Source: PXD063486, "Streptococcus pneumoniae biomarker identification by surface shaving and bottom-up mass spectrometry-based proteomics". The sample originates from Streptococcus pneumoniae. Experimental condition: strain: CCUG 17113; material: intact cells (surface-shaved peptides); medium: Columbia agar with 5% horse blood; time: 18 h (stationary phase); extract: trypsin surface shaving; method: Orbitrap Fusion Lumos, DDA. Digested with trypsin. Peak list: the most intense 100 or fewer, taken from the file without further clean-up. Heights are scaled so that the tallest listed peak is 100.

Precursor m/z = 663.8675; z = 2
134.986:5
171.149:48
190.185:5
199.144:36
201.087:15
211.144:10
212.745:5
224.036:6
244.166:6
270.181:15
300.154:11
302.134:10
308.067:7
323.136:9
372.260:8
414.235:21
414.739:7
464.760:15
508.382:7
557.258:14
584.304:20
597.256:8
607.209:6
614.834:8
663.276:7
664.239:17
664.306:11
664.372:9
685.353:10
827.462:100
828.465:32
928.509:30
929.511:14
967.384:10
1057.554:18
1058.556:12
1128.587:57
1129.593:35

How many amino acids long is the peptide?
A total of 13 residues.

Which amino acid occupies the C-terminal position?
Residue: lysine (K).

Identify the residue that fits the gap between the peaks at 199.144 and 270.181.
The observed gap, 71.037, agrees with the residue mass of alanine (A), 71.037.

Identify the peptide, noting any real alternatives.
VVAETPSAEAKPK
Posterior probability: 0.99
Alternative assignments: -

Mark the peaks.
* 171.149 = a(2)
* 199.144 = b(2)
* 201.087 = internal AE
* 244.166 = y(2)
* 270.181 = b(3)
* 300.154 = internal VAE
* 302.134 = internal AET
* 372.260 = y(3)
* 414.235 = y(8)²⁺
* 414.739 = y(8)²⁺ M+1
* 464.760 = y(9)²⁺
* 584.304 = internal PSAEAK
* 827.462 = y(8)
* 828.465 = y(8) M+1
* 928.509 = y(9)
* 929.511 = y(9) M+1
* 1057.554 = y(10)
* 1058.556 = y(10) M+1
* 1128.587 = y(11)
* 1129.593 = y(11) M+1